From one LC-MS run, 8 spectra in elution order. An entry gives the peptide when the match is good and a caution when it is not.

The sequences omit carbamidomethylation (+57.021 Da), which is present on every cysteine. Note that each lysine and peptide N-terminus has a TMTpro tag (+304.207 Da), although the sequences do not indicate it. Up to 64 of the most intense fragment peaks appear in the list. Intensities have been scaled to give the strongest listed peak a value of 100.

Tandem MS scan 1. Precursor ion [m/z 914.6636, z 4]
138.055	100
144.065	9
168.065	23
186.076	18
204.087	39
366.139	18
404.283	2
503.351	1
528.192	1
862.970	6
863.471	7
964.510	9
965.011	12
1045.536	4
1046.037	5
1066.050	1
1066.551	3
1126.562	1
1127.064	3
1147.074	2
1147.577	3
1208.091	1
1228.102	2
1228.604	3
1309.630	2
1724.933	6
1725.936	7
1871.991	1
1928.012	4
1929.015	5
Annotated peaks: [(404.283, "b1+ +V"), (503.351, "b2+ +V"), (138.055, "HexNAc fragment oxonium"), (144.065, "HexNAc fragment oxonium"), (168.065, "HexNAc-2H2O oxonium"), (186.076, "HexNAc-H2O oxonium"), (204.087, "HexNAc oxonium"), (366.139, "HexHexNAc oxonium"), (528.192, "Hex2HexNAc oxonium"), (862.970, "Y1++"), (964.510, "Y2++"), (1045.536, "Y3++"), (1126.562, "Y4++"), (1724.933, "Y1+"), (1928.012, "Y2+"), (863.471, "Y1++ iso1"), (965.011, "Y2++ iso1"), (1046.037, "Y3++ iso1"), (1127.064, "Y4++ iso1"), (1725.936, "Y1+ iso1"), (1929.015, "Y2+ iso1")]
Putative peptide: VVAENITQTSR carrying about 2134 Da of N-glycan of unsettled composition
Est. probability: 90%
Neutral mass: 3654.625 Da

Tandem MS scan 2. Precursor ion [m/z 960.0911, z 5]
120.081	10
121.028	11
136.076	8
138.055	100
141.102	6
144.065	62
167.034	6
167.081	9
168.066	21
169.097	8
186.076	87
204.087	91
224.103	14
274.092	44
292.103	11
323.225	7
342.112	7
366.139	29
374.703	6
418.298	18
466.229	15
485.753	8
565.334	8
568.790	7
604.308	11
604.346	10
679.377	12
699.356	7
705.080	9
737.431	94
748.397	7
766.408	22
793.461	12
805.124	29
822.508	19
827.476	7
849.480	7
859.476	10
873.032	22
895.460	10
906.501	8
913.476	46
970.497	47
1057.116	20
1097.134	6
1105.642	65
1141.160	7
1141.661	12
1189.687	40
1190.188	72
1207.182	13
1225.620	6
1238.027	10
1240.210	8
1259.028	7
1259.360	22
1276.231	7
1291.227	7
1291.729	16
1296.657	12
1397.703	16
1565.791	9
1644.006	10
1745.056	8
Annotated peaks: [(1644.006, "y9+"), (822.508, "y9++"), (1745.056, "y10+ +T"), (873.032, "y10++"), (1057.116, "y14++"), (705.080, "y14+++"), (1105.642, "y15++ +P"), (737.431, "y15+++"), (1141.160, "y16++ +A"), (1189.687, "y17++ +P"), (793.461, "y17+++"), (1240.210, "y18++ +T"), (418.298, "b1+ +I"), (565.334, "b2+ +M(ox)"), (679.377, "b3+ +N"), (766.408, "b4+ +S"), (913.476, "b5+ +F"), (970.497, "b6+ +G"), (1225.620, "b9+ +PSA"), (1296.657, "b10+ +A"), (1397.703, "b11+ +T"), (1565.791, "b13+ +PA"), (1097.134, "y15-NH3++"), (748.397, "b4-H2O+"), (849.480, "b5-CH4SO+"), (895.460, "b5-H2O+"), (906.501, "b6-CH4SO+"), (138.055, "HexNAc fragment oxonium"), (144.065, "HexNAc fragment oxonium"), (168.066, "HexNAc-2H2O oxonium"), (186.076, "HexNAc-H2O oxonium"), (204.087, "HexNAc oxonium"), (274.092, "NeuAc-H2O oxonium"), (292.103, "NeuAc oxonium"), (366.139, "HexHexNAc oxonium"), (1259.028, "Y0+++"), (141.102, "internal PA-CO"), (169.097, "internal PA"), (466.229, "internal PPGVD"), (120.081, "F immonium"), (1141.661, "y16++ iso1"), (1190.188, "y17++ iso1"), (1259.360, "Y0+++ iso1")]
Putative peptide: IM(ox)NSFGPSAATPAPPGVDTPPPSRPEKK with O-linked sugar of composition HexNAc2Hex2NeuAc1 (+1021.360 Da) (unlocalised)
Est. probability: 90%
Neutral mass: 4795.419 Da

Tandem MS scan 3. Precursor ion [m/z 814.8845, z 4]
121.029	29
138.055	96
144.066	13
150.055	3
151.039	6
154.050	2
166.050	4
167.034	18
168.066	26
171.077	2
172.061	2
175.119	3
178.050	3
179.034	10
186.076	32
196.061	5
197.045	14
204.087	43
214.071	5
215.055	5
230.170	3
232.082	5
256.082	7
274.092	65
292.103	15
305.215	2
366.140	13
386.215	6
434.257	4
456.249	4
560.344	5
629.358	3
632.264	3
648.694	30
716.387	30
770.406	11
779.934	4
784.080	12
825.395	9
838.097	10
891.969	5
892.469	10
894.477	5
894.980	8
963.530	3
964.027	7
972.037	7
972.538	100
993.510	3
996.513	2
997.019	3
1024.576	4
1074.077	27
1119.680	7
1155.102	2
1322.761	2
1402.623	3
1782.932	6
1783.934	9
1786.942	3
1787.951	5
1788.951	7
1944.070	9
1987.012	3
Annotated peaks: [(175.119, "y1+ +R"), (386.215, "y3+ +PN"), (1119.680, "y7+"), (560.344, "y7++"), (434.257, "b1+ +E"), (825.395, "b4+ +FED"), (779.934, "b8++"), (138.055, "HexNAc fragment oxonium"), (144.066, "HexNAc fragment oxonium"), (168.066, "HexNAc-2H2O oxonium"), (186.076, "HexNAc-H2O oxonium"), (204.087, "HexNAc oxonium"), (274.092, "NeuAc-H2O oxonium"), (292.103, "NeuAc oxonium"), (366.140, "HexHexNAc oxonium"), (648.694, "Y0+++"), (716.387, "Y1+++"), (972.538, "Y0++"), (1074.077, "Y1++"), (1944.070, "Y0+"), (305.215, "whole tag")]
Putative peptide: EFEDSTLKPNR and O-linked sugar of composition HexNAc2Hex2NeuAc2 (+1312.455 Da), position not fixed by the fragments
Est. probability: 90%
Neutral mass: 3255.509 Da

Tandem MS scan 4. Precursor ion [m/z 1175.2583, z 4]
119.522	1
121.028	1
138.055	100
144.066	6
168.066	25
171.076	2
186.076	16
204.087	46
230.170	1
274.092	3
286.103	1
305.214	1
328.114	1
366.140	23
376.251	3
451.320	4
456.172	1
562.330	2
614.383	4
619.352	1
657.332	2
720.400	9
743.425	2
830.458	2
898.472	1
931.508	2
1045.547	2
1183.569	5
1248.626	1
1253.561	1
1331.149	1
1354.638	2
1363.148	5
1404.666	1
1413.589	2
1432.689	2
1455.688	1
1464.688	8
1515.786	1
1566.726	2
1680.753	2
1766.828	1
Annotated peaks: [(451.320, "y1+ +K"), (614.383, "y2+ +Y"), (743.425, "y3+ +E"), (830.458, "y4+ +S"), (931.508, "y5+ +T"), (1045.547, "y6+ +N"), (376.251, "b1+ +A"), (562.330, "b2+ +W"), (619.352, "b3+ +G"), (720.400, "b4+ +T"), (1253.561, "b8+"), (1413.589, "b9+ +C"), (1680.753, "b12+ +PAV"), (138.055, "HexNAc fragment oxonium"), (144.066, "HexNAc fragment oxonium"), (168.066, "HexNAc-2H2O oxonium"), (186.076, "HexNAc-H2O oxonium"), (204.087, "HexNAc oxonium"), (366.140, "HexHexNAc oxonium"), (1363.148, "Y0++"), (1464.688, "Y1++"), (305.214, "whole tag")]
Putative peptide: AWGTPCEM(ox)CPAVNTSEYK, glycosylated (about 1972 Da of glycan, composition uncertain), taking the precursor as the M+1 isotope peak
Est. probability: 90%
Neutral mass: 4697.004 Da

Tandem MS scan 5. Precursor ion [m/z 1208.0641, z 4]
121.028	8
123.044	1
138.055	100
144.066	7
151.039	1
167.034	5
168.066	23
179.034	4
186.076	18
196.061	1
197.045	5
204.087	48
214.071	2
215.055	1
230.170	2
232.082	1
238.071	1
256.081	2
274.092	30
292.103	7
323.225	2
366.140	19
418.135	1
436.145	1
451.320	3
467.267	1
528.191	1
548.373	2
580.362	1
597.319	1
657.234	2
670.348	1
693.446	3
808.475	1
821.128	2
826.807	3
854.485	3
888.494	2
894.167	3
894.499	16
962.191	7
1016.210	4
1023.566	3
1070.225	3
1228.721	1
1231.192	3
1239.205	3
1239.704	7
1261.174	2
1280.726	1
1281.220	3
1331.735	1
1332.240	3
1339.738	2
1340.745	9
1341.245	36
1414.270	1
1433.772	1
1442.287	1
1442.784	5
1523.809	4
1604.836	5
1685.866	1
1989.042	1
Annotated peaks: [(451.320, "y1+ +K"), (580.362, "y2+ +E"), (693.446, "y3+ +L"), (808.475, "y4+ +D"), (1023.566, "y6+ +SQ"), (597.319, "b2+ +YE"), (1228.721, "b5+ +QAK"), (138.055, "HexNAc fragment oxonium"), (144.066, "HexNAc fragment oxonium"), (168.066, "HexNAc-2H2O oxonium"), (186.076, "HexNAc-H2O oxonium"), (204.087, "HexNAc oxonium"), (274.092, "NeuAc-H2O oxonium"), (292.103, "NeuAc oxonium"), (366.140, "HexHexNAc oxonium"), (528.191, "Hex2HexNAc oxonium"), (657.234, "HexHexNAcNeuAc oxonium"), (826.807, "Y0+++"), (894.499, "Y1+++"), (962.191, "Y2+++"), (1016.210, "Y3+++"), (1070.225, "Y4+++"), (1239.704, "Y0++"), (1341.245, "Y1++"), (1414.270, "Y1+Fuc++"), (1442.784, "Y2++"), (1523.809, "Y3++"), (1604.836, "Y4++"), (1685.866, "Y5++")]
Putative peptide: YEQAKN(HexNAc4Hex5Fuc1NeuAc2)ISQDLEK
Est. probability: 90%
PTMs: an N-glycan of composition HexNAc4Hex5Fuc1NeuAc2 on N6
Neutral mass: 4828.227 Da

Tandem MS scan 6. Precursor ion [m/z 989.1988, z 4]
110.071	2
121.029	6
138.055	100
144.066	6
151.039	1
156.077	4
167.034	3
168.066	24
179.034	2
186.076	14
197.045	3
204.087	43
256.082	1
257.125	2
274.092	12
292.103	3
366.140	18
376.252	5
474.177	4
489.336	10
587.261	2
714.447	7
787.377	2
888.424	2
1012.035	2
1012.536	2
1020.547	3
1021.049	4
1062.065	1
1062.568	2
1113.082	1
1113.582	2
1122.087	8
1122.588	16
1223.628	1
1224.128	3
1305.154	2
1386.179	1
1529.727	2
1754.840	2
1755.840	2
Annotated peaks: [(156.077, "y1+ +H"), (257.125, "y2+ +T"), (474.177, "y4+ +GC"), (587.261, "y5+ +L"), (787.377, "y7+ +SL"), (888.424, "y8+ +T"), (376.252, "b1+ +A"), (489.336, "b2+ +L"), (714.447, "b4+ +PQ"), (138.055, "HexNAc fragment oxonium"), (144.066, "HexNAc fragment oxonium"), (168.066, "HexNAc-2H2O oxonium"), (186.076, "HexNAc-H2O oxonium"), (204.087, "HexNAc oxonium"), (274.092, "NeuAc-H2O oxonium"), (292.103, "NeuAc oxonium"), (366.140, "HexHexNAc oxonium"), (1020.547, "Y0++"), (1122.087, "Y1++"), (1223.628, "Y2++"), (110.071, "H immonium"), (1021.049, "Y0++ iso1"), (1122.588, "Y1++ iso1")]
Putative peptide: ALPQPQN(HexNAc4Hex5NeuAc1)VTSLLGCTH
Est. probability: 90%
PTMs: an N-glycan of composition HexNAc4Hex5NeuAc1 on N7
Neutral mass: 3952.766 Da

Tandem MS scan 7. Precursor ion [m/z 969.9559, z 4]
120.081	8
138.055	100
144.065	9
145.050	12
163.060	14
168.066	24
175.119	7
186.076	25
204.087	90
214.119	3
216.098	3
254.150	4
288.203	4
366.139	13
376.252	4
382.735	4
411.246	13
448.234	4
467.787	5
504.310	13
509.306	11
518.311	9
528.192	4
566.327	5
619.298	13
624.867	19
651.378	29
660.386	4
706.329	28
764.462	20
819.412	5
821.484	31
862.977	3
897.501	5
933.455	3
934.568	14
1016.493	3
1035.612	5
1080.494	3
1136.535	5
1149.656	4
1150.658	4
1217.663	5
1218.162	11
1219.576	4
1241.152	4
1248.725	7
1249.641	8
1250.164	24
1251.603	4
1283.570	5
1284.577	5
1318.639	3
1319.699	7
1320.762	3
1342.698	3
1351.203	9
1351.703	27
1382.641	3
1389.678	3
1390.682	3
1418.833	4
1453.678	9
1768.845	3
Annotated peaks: none made
Putative peptide: unassigned
Neutral mass: 3875.794 Da

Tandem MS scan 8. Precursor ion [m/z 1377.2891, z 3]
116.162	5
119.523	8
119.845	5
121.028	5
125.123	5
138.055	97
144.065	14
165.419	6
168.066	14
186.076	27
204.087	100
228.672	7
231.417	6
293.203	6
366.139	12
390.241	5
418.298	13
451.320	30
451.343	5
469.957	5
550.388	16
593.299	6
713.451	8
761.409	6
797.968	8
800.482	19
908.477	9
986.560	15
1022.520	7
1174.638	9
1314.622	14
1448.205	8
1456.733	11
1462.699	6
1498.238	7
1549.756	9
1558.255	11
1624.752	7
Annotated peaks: [(451.320, "y1+ +K"), (550.388, "y2+ +V"), (713.451, "y3+ +Y"), (800.482, "y4+ +S"), (986.560, "y5+ +W"), (1174.638, "y7+ +ST"), (418.298, "b1+ +I"), (761.409, "b4+ +NND"), (908.477, "b5+ +F"), (1022.520, "b6+ +N"), (1314.622, "b8+ +YE"), (1624.752, "b10+ +FY"), (138.055, "HexNAc fragment oxonium"), (144.065, "HexNAc fragment oxonium"), (168.066, "HexNAc-2H2O oxonium"), (186.076, "HexNAc-H2O oxonium"), (204.087, "HexNAc oxonium"), (366.139, "HexHexNAc oxonium"), (1456.733, "Y0++"), (1558.255, "Y1++")]
Putative peptide: INNDFNYEFYN(HexNAc2Hex5)STWSYVK at M+1
Est. probability: 90%
PTMs: an N-glycan of composition HexNAc2Hex5 on N11
Neutral mass: 4128.845 Da (M+1 peak)

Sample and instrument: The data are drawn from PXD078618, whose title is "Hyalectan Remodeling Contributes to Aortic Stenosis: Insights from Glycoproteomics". The analysed material came from Homo sapiens. Guanidine HCl extracts of valve leaflets; reduction, alkylation, trypsin/LysC digestion, C18 cleanup, TMTpro 16plex labelling, HILIC-Z glycopeptide enrichment into 16 fractions; nanoLC C18 on Orbitrap Ascend with HCD-alt-EThcD. Peptides were generated by digestion with trypsin. MS/MS on Orbitrap Ascend, fragmentation by HCD.